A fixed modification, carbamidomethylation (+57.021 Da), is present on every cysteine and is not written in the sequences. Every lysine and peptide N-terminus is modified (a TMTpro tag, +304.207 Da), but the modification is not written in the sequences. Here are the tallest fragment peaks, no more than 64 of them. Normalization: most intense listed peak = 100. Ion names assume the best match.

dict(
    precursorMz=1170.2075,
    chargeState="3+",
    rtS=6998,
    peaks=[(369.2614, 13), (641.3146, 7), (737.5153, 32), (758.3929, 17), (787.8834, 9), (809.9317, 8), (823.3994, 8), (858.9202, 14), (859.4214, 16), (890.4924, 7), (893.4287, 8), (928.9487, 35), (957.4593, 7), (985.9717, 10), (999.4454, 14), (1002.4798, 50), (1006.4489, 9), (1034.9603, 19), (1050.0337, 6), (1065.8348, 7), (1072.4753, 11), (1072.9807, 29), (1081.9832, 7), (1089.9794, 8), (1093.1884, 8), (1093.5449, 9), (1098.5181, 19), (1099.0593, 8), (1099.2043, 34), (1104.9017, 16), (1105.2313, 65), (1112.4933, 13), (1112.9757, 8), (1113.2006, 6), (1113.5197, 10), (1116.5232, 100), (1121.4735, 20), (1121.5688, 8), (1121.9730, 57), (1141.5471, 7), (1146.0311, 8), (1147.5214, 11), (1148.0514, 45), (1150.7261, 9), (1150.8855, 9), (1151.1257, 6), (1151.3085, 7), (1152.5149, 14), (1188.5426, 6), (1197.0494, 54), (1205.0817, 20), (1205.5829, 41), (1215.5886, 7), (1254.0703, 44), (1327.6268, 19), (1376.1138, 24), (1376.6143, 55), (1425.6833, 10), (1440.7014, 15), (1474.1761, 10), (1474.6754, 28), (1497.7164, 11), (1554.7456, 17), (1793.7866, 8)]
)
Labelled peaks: 1116.5232 y10, 1376.6143 b20^2 13C, 1197.0494 b17^2, 1002.4798 y9, 1148.0514 b17-H3PO4^2, 1254.0703 b18^2, 1205.5829 b18-H3PO4^2 13C, 928.9487 b12-H3PO4^2, 737.5153 b1, 1474.6754 b22^2 13C, 1376.1138 b20^2, 1205.0817 b18-H3PO4^2, 1034.9603 b14^2, 1098.5181 y10-H2O, 1554.7456 y15, 758.3929 y7, 859.4214 b10^2 13C, 1440.7014 y13, 858.9202 b10^2, 369.2614 b1^2, 1147.5214 b16^2, 1497.7164 y14, 985.9717 b14-H3PO4^2, 1474.1761 b22^2, 787.8834 b8^2, 1006.4489 b13^2, 823.3994 b9^2, 809.9317 b10-H3PO4^2, 893.4287 b11-H3PO4^2, 1215.5886 y11, 957.4593 b13-H3PO4^2, 641.3146 internal-PVTDEV, 1188.5426 b17-NH3^2
Plausible peptides:
1. KPS(ph)EGEEEAAS(ph)AGGPQVNPM(ox)PVTDEVV [0.99]
Modifications: phosphorylation on S3, phosphorylation on S11 and oxidation on M20
Calculated mass: 3507.6015 Da
Mass error: -0.2 ppm
Bond coverage: 12 of 26
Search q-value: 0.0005
Protein match: Cytochrome b-245 light chain (Cyba, Q61462)
Position in protein: 166-192
Precursor neutral mass: 3507.601 Da
Residues whose order the peaks leave open: P2-E8, S11-A12, P15-Q16, P19-M20, P21-V22, T23-V27

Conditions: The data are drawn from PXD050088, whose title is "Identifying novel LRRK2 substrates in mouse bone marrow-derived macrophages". Taxonomy: Mus musculus. Sample details: material: bone marrow-derived macrophages. The proteins underwent trypsin digestion. The fragmentation method was CID, and the measurements were made on Orbitrap Eclipse.